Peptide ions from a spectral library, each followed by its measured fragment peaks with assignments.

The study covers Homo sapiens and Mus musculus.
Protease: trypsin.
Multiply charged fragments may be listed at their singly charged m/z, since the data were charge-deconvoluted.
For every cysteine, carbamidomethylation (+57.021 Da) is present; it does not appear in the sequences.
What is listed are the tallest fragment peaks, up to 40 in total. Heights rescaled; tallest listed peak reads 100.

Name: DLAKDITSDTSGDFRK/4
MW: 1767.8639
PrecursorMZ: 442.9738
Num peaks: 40
110.070 7
120.080 100 immonium F
129.101 48 y(1)-H2O+
136.075 9
147.111 5 y(1)+
173.127 11
175.118 7
177.101 11
187.142 14
189.086 6
200.138 6
201.122 42 a(2)+
205.096 16
229.116 9 b(2)+
262.117 8
271.113 7
338.181 8
355.182 6 y(6)++
359.025 9
401.285 5
441.203 5
450.278 7 y(3)+
543.273 6 b(5)+
550.240 12
622.322 7 y(5)+
656.353 9 b(6)+
678.297 36
709.353 11 y(6)+
735.317 70
810.403 17 y(7)+
887.511 12
889.499 26
925.432 9 y(8)+
1012.460 15 y(9)+
1119.619 16
1131.598 6
1262.645 20
1311.705 48
1331.721 16
1334.737 14
Confidence: 99%